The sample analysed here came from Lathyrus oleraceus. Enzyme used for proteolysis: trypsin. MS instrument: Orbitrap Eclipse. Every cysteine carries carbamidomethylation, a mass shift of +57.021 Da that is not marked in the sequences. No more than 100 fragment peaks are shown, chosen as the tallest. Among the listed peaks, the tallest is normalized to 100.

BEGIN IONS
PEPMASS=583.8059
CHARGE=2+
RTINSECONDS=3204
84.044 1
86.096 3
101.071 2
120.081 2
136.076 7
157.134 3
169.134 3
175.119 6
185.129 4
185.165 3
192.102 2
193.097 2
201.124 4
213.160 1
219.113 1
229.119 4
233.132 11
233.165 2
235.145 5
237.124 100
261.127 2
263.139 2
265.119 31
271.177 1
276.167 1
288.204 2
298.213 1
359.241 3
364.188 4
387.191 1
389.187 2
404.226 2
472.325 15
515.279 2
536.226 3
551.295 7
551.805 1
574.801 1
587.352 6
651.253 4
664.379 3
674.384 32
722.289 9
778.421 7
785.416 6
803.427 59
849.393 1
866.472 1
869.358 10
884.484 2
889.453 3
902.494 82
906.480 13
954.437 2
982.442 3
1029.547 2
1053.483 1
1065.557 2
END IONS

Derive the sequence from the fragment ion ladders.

In neutral form, the 2+ precursor at m/z 583.8059 has a mass of 1165.597 Da.

y series read C-terminus first; origin at water plus a proton (19.018):
y1 175.119: +156.101 = R
y2 288.204: +113.085 = L/I
y3 359.241: +71.037 = A
y4 472.325: +113.084 = L/I
y5 587.352: +115.027 = D
y6 674.384: +87.032 = S
y7 803.427: +129.043 = E
y8 902.494: +99.067 = V
y9 1065.557: +163.063 = Y
Step from the final y ion to the whole peptide (MH+): 101.05 = T

The b ions, taken from the N-terminus, build up from a proton (1.007):
b2 265.119: +264.112 = a gap that fits T + Y (order open)
b3 364.188: +99.069 = V

Peptide: TYVESDLALR | calculated mass: 1165.598 Da. Caveat: nothing in these steps tells L from I.

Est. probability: 99%
Peaks accounted for:
  84.044 imm(E-18)
  86.096 imm(L/I)
  136.076 imm(Y)
  175.119 y1
  201.124 int(VE-28)
  229.119 int(VE)
  235.145 int(YV-28)
  237.124 a2
  263.139 int(YV)
  265.119 b2
  271.177 y2-17
  288.204 y2
  359.241 y3
  364.188 b3
  472.325 y4
  574.801 precursor-18(2+)
  587.352 y5
  674.384 y6
  785.416 y7-18
  803.427 y7
  884.484 y8-18
  902.494 y8
  1065.557 y9
Likely also present: IALFADNSCR (2+), giving b2 185.129, b3 298.213, y4 536.226, y5 651.253, y6 722.289, y7 869.358, y8 982.442, y9 1053.483